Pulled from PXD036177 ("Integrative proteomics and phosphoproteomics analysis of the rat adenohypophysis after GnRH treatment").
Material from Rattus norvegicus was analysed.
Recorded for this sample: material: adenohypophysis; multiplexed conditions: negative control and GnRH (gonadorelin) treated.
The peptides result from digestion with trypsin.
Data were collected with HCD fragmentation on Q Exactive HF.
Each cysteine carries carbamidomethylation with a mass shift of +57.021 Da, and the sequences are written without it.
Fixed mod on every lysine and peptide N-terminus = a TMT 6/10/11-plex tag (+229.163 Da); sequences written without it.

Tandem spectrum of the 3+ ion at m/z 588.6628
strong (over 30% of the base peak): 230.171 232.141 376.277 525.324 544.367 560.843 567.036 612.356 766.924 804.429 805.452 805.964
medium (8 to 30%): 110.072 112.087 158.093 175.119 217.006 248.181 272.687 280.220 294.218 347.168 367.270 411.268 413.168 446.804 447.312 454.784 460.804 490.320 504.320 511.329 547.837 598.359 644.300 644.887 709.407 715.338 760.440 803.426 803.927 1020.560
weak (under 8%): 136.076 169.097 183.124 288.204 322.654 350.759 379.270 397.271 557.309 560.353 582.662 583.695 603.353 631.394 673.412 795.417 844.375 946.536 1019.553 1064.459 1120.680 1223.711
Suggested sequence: KLGYEAPAEDGR
Reliability: 99%
PTMs: only the fixed ones | Molecular formula: C72[13C]8H128N18[15N]2O24 | Monoisotopic mass: 1762.9619 Da | Share of listed intensity explained: 40% | Cleavages seen: 10 of 11 | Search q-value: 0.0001 | Stretches of unproven order: P7-A8
Identified fragments: 232.141 y2 | 766.924 b10 2+ | 525.324 b5 2+ | 230.171 intact tag | 560.843 b6 2+ | 175.119 y1 | 644.300 y6 | 715.338 y7 | 112.087 imm(R-NH3) | 644.887 b8 2+ | 709.407 b9 2+ | 294.218 b1 2+ | 347.168 y3 | 158.093 y1-NH3 | 413.168 int(PAED) | 460.804 b4 2+ | 379.270 b3 2+ | 1120.680 b6 | 350.759 b2 2+ | 582.662 parent-H2O 3+ | 1064.459 y10 | 136.076 imm(Y) | 844.375 y8 | 322.654 y6 2+